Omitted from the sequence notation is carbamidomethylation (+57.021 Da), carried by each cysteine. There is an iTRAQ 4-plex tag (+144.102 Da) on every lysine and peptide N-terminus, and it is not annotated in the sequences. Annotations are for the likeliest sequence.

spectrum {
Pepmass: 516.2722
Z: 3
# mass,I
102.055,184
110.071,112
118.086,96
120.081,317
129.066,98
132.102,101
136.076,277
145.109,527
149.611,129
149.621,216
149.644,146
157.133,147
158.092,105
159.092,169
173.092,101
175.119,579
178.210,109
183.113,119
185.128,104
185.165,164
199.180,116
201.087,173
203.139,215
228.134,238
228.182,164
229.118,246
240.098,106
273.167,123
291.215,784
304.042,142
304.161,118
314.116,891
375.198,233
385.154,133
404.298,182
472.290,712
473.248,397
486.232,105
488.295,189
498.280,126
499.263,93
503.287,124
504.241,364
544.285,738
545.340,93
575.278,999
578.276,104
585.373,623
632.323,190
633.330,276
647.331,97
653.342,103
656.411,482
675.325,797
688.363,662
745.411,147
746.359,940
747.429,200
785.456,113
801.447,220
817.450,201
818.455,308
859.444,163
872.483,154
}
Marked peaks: 175.119 (y1 +R), 304.161 (y2 +E), 375.198 (y3 +A), 504.241 (y4 +E), 575.278 (y5 +A), 688.363 (y6 +L), 801.447 (y7 +L), 872.483 (y8 +A), 273.167 (b1 +Q), 473.248 (b3 +AE), 544.285 (b4 +A), 675.325 (b5 +M), 746.359 (b6 +A), 859.444 (b7 +L), 158.092 (y1-NH3), 486.232 (y4-H2O), 647.331 (a5), 102.055 (imm. E), 145.109 (whole tag)
Putative IDs:
- QAEAMALLAEAER: 99%
Elemental formula: C62[13C]3H111N18[15N]O22S | Error: +0.3 ppm | Bond coverage: 11 of 12 | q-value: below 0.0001 | Organism: Mus musculus | Order not shown by the fragments: A2-E3

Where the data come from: Source organism: Mus musculus. Enzyme: trypsin. The mass spectrometer was Q Exactive.